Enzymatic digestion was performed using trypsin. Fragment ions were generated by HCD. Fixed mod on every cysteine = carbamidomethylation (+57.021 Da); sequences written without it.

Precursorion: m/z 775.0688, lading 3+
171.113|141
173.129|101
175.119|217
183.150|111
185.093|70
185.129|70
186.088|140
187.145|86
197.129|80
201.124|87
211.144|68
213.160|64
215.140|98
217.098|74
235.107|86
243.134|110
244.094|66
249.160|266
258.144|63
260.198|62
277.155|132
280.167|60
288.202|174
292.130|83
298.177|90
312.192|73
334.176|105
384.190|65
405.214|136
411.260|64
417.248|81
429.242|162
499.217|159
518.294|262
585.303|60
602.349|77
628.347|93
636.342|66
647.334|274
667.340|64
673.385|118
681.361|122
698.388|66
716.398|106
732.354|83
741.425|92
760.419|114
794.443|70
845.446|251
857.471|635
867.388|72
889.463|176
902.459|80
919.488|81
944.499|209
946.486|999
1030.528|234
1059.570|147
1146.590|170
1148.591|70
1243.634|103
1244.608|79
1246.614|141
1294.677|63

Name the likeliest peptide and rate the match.
IPTVFSAEGQFSLGLEETELR (confidence 98%)

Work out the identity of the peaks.
175.119 = y1 | 288.202 = y2 | 417.248 = y3 | 518.294 = y4 | 647.334 = y5 | 889.463 = y7 | 946.486 = y8 | 1059.570 = y9 | 1146.590 = y10 | 211.144 = b2 | 312.192 = b3 | 411.260 = b4 | 716.398 = b7 | 845.446 = b8 | 902.459 = b9 | 1030.528 = b10 | 698.388 = b7-H2O | 1246.614 = b12-H2O | 183.150 = a2 | 171.113 = int(LG) | 173.129 = int(TV-CO) | 186.088 = int(GQ) | 201.124 = int(TV) | 215.140 = int(LE-CO) | 217.098 = int(FS-H2O) | 235.107 = int(FS) | 243.134 = int(LE) | 258.144 = int(SLG) | 280.167 = int(PTV-H2O) | 298.177 = int(PTV)
Another precursor seems to contribute: YLGAYLLATLGGNASPSAQDVLK, charge 3, m/z 774.76; its peaks: 260.198 = y2 | 277.155 = b2 | 334.176 = b3 | 405.214 = b4 | 602.349 = y5 | 673.385 = y6 | 681.361 = b6 | 760.419 = y7 | 794.443 = b7 | 857.471 = y8 | 944.499 = y9 | 1243.634 = y13